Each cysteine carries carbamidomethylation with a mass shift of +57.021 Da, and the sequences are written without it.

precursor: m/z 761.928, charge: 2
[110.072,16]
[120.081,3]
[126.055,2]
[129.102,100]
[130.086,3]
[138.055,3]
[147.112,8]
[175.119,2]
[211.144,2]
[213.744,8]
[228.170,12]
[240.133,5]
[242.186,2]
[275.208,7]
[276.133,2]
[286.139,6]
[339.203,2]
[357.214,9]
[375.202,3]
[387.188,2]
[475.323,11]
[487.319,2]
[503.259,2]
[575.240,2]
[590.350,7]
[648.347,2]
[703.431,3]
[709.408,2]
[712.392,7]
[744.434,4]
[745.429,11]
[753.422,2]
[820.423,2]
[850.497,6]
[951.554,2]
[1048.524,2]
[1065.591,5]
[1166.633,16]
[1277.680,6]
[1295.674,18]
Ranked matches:
1) VKETNTFIDSLKK - 0.99
Calculated mass: 1521.8403 Da | Intensity explained: 77% | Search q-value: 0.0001 | From protein: Apple domain-containing protein (DPMN_079678, A0A9D3YTL4) | Protein positions: 60-72 | Organism: Dreissena polymorpha | Order not fixed by the main ion series: S10-L11
Peak identities: y1-H2O = 129.102, y11 = 1295.674, y10 = 1166.633, b2 = 228.170, y4 = 475.323, b3 = 357.214, y1 = 147.112, y2 = 275.208, y12 2+ = 712.392, y5 = 590.350, y11-H2O = 1277.680, y7 = 850.497, y9 = 1065.591, y6 = 703.431, y1-NH3 = 130.086, imm. F = 120.081, y8 = 951.554, precursor-NH3 2+ = 753.422, y11 2+ = 648.347, b9 = 1048.524, b2-NH3 = 211.144, b7 = 820.423, LK internal = 242.186, b3-H2O = 339.203

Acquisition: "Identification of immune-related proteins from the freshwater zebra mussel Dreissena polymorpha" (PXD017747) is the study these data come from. The sample was sourced from Dreissena polymorpha. The peptides come from proteins digested with trypsin. Instrument = Q Exactive HF.